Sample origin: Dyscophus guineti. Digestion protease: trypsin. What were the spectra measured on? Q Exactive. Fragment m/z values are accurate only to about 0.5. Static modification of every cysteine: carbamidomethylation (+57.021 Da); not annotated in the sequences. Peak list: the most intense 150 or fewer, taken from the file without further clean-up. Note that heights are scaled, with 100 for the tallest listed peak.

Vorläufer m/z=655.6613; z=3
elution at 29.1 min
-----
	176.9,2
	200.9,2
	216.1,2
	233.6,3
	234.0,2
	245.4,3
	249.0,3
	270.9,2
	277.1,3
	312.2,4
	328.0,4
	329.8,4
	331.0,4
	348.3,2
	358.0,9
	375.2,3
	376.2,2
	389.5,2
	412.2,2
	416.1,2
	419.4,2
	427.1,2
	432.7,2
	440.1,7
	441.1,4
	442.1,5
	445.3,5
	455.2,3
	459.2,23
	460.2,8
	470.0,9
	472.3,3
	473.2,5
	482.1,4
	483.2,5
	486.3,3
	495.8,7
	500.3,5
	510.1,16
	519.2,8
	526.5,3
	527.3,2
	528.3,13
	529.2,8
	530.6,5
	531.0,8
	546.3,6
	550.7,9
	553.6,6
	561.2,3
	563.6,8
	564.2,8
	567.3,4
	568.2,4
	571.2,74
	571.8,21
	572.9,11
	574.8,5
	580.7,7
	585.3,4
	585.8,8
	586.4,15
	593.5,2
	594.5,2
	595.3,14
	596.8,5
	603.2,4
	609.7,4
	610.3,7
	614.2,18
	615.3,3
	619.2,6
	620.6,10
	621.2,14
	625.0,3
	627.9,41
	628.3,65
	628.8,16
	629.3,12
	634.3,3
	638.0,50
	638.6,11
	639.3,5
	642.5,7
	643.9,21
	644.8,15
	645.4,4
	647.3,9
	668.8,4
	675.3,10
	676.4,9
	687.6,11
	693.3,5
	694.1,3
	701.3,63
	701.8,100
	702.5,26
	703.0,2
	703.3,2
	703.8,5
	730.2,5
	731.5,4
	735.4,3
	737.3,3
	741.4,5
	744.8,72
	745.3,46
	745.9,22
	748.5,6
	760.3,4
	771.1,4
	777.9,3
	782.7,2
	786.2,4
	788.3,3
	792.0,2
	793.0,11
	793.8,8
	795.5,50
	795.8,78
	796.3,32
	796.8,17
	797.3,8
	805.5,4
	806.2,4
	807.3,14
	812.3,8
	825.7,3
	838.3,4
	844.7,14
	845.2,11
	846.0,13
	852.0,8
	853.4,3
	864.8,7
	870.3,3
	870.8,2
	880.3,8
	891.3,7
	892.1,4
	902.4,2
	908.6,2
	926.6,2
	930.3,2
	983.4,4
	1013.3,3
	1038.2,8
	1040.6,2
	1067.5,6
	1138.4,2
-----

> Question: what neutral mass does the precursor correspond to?
(m/z − 1.00728) × 3 = 1963.962 Da.

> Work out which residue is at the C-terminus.
Lysine, written K.

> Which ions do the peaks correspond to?
571.2  y(10)^2+
627.9  y(11)^2+
701.8  y(12)^2+
744.8  y(13)^2+
795.8  y(14)^2+
845.2  y(15)^2+
277.1  b(2)
459.2  b(4)-H2O

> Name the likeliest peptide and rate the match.
EFVTSFLPNNNNKEPSK
P(correct): 99%

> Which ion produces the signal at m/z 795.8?
The ion y(14)^2+ accounts for m/z 795.8: the last 14 residues (TSFLPNNNNKEPSK), charge 2+.

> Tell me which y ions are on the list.
y10, y11, y12, y13, y14 and y15.